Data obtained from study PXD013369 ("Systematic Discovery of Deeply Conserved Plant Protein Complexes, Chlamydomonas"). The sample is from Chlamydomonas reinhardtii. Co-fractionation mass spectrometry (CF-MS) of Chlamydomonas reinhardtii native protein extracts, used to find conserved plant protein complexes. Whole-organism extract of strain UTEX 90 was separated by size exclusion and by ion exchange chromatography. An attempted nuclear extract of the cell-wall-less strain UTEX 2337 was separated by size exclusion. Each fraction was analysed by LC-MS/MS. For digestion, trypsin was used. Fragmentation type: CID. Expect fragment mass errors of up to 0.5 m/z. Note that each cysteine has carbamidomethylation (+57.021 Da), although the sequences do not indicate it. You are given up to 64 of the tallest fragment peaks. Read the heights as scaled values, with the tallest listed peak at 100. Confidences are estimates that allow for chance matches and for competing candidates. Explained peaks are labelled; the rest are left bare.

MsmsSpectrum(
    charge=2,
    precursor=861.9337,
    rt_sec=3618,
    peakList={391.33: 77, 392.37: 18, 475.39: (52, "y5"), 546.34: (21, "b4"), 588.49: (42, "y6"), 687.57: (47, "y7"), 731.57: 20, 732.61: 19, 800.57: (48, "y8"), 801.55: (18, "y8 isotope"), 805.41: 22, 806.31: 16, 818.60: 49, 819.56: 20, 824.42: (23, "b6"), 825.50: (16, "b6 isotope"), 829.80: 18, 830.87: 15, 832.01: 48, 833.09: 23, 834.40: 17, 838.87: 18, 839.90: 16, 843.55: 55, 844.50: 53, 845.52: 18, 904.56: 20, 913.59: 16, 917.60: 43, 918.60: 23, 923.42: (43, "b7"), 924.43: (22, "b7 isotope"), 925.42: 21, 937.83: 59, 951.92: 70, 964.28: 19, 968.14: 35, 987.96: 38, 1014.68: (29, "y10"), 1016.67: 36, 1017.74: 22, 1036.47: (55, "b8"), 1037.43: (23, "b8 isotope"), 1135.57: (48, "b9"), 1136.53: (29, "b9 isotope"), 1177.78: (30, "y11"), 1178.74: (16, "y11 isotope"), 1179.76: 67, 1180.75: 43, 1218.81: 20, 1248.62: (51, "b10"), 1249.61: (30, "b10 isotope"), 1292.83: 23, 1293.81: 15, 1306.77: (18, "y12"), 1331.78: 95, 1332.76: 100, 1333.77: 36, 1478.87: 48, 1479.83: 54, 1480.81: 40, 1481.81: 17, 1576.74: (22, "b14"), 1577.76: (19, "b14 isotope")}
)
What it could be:
1. (+42.01)-MNEEYDVIVLGTGLK | 0.99
PTMs: acetylation on the N-terminus; Formula: C76H123N17O26S; Calculated mass: 1721.8546 Da; Precursor error: -1.0 ppm; Explained intensity: 32%; Bond coverage: 9 of 14; From protein: Guanosine nucleotide diphosphate dissociation inhibitor (CHLRE_09g388467v5, A8J146); Protein positions: 1-15; Measured neutral mass: 1721.853 Da